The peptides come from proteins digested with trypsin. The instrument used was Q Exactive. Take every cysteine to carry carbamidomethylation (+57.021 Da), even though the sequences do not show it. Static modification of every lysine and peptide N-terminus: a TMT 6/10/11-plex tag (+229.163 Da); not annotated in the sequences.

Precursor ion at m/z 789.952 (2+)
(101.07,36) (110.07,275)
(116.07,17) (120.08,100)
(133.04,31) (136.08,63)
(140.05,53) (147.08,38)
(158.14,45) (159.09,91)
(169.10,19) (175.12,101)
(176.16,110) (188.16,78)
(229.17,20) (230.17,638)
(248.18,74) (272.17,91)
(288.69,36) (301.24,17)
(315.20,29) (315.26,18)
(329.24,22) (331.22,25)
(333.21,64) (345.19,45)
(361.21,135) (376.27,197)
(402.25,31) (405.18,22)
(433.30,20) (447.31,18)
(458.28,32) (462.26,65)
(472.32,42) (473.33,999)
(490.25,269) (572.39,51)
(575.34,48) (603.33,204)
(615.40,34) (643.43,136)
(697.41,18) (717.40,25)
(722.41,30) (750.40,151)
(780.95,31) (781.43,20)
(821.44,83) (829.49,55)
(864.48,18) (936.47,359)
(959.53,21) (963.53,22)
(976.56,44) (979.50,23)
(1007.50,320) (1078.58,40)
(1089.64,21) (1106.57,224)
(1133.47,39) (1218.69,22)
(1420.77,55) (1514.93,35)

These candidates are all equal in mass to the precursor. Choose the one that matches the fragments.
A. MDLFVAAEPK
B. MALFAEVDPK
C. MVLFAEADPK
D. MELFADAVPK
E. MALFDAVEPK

D fits best.

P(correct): 99%
Peaks accounted for: F immonium (120.08) | tag ion (230.17) | a1 (333.21) | b1 (361.21) | y1 (376.27) | int FADA (405.18) | a2 (462.26) | y2 (473.33) | b2 (490.25) | y3 (572.39) | a3 (575.34) | b3 (603.33) | y4 (643.43) | a4 (722.41) | b4 (750.40) | parent-H2O++ (780.95) | b5 (821.44) | y6 (829.49) | b6 (936.47) | y7-NH3 (959.53) | y7 (976.56) | a7 (979.50) | b7 (1007.50) | a8 (1078.58) | y8 (1089.64) | b8 (1106.57) | y9 (1218.69)